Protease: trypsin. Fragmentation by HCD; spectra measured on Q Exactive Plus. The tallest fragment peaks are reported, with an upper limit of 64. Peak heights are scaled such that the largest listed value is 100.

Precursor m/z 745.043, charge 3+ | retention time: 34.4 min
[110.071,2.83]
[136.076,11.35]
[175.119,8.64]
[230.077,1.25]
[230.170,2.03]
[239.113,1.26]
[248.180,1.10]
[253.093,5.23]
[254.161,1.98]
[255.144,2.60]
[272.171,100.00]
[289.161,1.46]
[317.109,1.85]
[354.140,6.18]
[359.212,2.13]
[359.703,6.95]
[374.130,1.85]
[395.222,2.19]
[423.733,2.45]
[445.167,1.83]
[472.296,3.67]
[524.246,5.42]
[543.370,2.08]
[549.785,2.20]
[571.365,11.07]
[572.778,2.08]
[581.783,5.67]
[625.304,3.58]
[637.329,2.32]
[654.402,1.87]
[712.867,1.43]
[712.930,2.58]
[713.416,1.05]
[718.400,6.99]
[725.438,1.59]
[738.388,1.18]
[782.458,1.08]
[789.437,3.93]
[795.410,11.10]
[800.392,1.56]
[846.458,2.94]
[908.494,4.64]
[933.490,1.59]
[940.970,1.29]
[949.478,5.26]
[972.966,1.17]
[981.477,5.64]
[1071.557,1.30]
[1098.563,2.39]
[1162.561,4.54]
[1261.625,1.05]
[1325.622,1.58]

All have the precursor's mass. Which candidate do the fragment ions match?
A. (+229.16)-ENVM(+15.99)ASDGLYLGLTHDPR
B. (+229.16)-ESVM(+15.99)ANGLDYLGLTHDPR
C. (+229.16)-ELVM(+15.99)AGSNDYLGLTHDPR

C fits best. Number of matched b and y ions: 11 for A, 11 for B and 17 for C.

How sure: 99%
Ion assignments:
mz,ion
272.17,y2
136.08,immonium Y
795.41,y7
571.37,b3
175.12,y1
718.40,b4
354.14,internal THD
981.48,b16++
253.09,internal HD
908.49,y8
1162.56,b9
789.44,b5
472.30,b2
625.30,y5
846.46,b6
110.07,immonium H
255.14,y2-NH3
1098.56,b9-CH4SO
359.21,b1
543.37,a3
230.17,tag ion
254.16,y2-H2O
654.40,b4-CH4SO
374.13,internal GSND
317.11,internal SND
933.49,b7
725.44,b5-CH4SO
1325.62,b10
1071.56,y9
239.11,internal TH
230.08,internal ND
738.39,y6
972.97,b16-NH3++
782.46,b6-CH4SO
1261.63,b10-CH4SO